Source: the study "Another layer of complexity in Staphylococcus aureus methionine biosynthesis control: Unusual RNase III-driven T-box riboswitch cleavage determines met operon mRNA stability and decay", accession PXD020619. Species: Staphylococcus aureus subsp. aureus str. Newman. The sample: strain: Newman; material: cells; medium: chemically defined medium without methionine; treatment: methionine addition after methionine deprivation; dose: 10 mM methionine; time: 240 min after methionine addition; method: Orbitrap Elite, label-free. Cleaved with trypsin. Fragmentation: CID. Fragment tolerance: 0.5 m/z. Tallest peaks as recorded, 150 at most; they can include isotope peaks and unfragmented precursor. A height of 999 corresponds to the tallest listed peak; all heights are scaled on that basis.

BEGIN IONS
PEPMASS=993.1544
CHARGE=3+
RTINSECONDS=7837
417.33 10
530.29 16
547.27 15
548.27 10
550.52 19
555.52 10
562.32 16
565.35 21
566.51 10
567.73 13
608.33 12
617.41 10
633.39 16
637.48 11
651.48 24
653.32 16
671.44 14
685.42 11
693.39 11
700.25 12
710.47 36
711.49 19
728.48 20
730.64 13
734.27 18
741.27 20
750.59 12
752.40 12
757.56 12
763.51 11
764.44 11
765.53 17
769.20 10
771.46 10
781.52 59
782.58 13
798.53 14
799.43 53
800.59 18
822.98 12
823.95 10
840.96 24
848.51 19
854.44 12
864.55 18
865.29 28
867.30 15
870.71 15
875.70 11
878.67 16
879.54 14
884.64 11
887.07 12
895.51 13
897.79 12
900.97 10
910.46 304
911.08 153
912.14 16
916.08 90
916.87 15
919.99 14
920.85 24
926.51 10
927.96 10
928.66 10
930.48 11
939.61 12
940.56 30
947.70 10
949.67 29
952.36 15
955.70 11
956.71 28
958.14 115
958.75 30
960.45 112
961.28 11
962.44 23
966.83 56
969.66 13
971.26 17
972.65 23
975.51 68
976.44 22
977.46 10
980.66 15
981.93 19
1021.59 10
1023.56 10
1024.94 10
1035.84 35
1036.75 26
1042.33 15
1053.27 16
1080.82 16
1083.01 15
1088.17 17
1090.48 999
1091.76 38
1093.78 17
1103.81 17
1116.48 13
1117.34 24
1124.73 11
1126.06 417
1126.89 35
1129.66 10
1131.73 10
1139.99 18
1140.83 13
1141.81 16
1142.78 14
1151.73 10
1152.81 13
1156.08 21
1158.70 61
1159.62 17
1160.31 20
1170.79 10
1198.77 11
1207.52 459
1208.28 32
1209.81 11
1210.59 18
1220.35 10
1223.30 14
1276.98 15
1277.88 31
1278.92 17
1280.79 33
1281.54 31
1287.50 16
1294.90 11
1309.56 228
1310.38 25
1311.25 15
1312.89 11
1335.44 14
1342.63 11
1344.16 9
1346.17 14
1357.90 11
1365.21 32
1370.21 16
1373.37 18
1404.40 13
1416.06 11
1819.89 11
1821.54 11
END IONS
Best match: TMQGFYAPYVPGWDTHGLPIE[Carbamidomethyl]QALTK [very low, 25%]; alternatively TMQGFYAPYVPGWDTHGLPIEQALTK[Carbamidomethyl] [very low, 5%]; alternatively TMQGFYAPYVPGWDTH[Carbamidomethyl]GLPIEQALTK [very low, 5%]; alternatively another sequence or form [moderate, 65%]
The site of the modification is ambiguous.
Peaks accounted for for the leading candidate: [(565.35, "b5+"), (566.51, "b5+ M+1"), (710.47, "b6-H2O+"), (711.49, "b6-H2O+ M+1"), (781.52, "b7-H2O+"), (782.58, "b7-H2O+ M+1"), (799.43, "b7+"), (800.59, "b7+ M+1"), (910.46, "y16++"), (916.08, "y24+++"), (956.71, "y8+"), (960.45, "y17++"), (1090.48, "y19++"), (1126.06, "y20++"), (1158.70, "b10+"), (1159.62, "b10+ M+1"), (1207.52, "y21++"), (1280.79, "y22++"), (1309.56, "y23++ or b23++")]